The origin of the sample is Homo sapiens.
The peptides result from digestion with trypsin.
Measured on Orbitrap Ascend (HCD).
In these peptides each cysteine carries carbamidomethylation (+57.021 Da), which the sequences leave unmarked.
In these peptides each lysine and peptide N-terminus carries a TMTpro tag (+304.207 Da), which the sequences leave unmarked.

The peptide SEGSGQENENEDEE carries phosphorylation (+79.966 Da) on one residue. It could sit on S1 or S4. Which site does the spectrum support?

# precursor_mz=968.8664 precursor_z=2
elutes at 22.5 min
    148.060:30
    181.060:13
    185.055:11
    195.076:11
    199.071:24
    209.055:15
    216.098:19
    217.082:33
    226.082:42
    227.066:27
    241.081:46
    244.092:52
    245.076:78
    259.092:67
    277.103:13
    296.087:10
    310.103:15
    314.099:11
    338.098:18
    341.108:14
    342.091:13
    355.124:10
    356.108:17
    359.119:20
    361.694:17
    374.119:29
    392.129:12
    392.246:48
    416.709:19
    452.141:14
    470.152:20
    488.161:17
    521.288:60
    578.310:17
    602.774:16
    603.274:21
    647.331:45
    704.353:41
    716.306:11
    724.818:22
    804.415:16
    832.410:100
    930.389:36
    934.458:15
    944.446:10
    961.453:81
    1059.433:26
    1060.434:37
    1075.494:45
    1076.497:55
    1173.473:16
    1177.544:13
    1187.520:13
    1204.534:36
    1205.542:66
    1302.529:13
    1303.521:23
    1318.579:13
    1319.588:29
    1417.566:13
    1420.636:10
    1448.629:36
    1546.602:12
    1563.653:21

It is S4, and not S1, that fits b1 at 392.246, b2 at 521.288 and b3 at 578.310. The site is S4, that is, SEGS[Phospho]GQENENEDEE.

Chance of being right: 99%
Explained peaks:
148.060 y1
216.098 internal-EN-CO
217.082 internal-ED-CO
226.082 internal-EN-H2O
227.066 internal-ED-H2O
244.092 internal-EN
245.076 internal-ED
259.092 y2-H2O
277.103 y2
341.108 internal-NED-H2O
359.119 internal-NED
374.119 y3-H2O
392.129 y3
392.246 b1
488.161 internal-ENED
521.288 b2
578.310 b3
647.331 b4-H3PO4
704.353 b5-H3PO4
832.410 b6-H3PO4
930.389 b6
961.453 b7-H3PO4
1059.433 b7
1075.494 b8-H3PO4
1076.497 b8-H3PO4+i
1173.473 b8
1204.534 b9-H3PO4
1318.579 b10-H3PO4